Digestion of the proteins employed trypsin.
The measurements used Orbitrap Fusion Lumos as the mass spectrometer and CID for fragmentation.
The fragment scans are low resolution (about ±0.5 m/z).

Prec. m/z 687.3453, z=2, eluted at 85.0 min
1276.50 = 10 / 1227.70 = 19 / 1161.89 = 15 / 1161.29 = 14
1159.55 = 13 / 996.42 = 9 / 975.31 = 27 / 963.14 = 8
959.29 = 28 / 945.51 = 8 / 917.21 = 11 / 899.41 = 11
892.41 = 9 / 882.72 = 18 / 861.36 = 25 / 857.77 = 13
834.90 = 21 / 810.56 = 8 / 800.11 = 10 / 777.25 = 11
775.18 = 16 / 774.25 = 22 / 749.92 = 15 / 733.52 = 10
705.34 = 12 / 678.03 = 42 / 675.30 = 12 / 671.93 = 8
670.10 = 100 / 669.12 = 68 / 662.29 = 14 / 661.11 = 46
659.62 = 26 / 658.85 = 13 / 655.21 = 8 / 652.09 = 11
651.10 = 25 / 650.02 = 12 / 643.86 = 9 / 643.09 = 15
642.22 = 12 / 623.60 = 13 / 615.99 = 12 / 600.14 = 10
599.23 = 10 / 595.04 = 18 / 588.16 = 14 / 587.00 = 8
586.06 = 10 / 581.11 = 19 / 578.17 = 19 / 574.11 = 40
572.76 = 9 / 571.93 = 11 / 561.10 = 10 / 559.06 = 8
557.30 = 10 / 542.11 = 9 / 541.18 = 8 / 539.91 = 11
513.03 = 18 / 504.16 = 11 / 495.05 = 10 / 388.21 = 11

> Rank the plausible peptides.
PDWNSLSWLQK - high

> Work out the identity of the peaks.
661.11 is y5+ | 678.03 is precursor-H2O++ | 574.11 is y4+ | 975.31 is y8+ | 861.36 is y7+ | 774.25 is y6+ | 581.11 is y9++ | 513.03 is b4+ | 1161.29 is y9+ | 662.29 is y5+ iso1 | 388.21 is y3+ | 800.11 is b7+ | 495.05 is b4-H2O+ | 1276.50 is y10+

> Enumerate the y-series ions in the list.
y3, y4, y5, y6, y7, y8, y9 and y10.